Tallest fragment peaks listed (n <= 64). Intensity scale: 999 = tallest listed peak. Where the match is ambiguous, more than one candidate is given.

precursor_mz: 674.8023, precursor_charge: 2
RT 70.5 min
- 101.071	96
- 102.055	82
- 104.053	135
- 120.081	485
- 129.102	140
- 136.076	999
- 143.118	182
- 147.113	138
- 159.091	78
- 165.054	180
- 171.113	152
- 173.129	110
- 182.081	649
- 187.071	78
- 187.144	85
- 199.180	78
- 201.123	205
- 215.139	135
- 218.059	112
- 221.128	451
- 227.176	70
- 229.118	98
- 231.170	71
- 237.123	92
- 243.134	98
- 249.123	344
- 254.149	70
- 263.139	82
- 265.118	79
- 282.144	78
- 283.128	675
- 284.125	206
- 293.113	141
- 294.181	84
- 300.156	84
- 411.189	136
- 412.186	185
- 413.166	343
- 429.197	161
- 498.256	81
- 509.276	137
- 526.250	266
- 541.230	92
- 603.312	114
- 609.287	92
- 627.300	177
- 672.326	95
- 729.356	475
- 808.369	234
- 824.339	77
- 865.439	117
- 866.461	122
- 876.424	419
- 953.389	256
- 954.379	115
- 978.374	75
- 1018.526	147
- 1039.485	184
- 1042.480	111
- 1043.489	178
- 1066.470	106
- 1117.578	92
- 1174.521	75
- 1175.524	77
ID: TFYEPGEEITY
Confidence in the match: high
PTMs: none
Chemical formula: C63H85N11O22
Theoretical neutral mass: 1347.5871 Da
Precursor error: +2.2 ppm
Explained intensity: 51%
Backbone bonds with an ion: 7 of 10
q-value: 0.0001
Source protein: Beta-2-glycoprotein 1 (APOH, P02749)
Neutral mass: 1347.590 Da
Residues whose order the peaks leave open: T1-F2, P5-E7
What each peak is: [(102.055, "Imm-E"), (120.081, "Imm-F"), (136.076, "Imm-Y"), (182.081, "y1"), (221.128, "a2"), (249.123, "b2"), (265.118, "y2-H2O"), (283.128, "y2"), (284.125, "int(EPG)"), (412.186, "b3"), (413.166, "int(EPGE)"), (429.197, "int(GEEI)"), (526.250, "int(PGEEI)"), (541.230, "b4"), (627.300, "int(PGEEIT)"), (808.369, "y7"), (824.339, "b7"), (953.389, "b8"), (1066.470, "b9")]

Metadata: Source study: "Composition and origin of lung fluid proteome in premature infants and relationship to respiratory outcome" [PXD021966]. In terms of species, the sample is from Homo sapiens. Sample conditions: material: tracheal aspirate; clinical group: intubated premature infant with lung injury. The peptides come from proteins digested with trypsin. Setup: Q Exactive, HCD.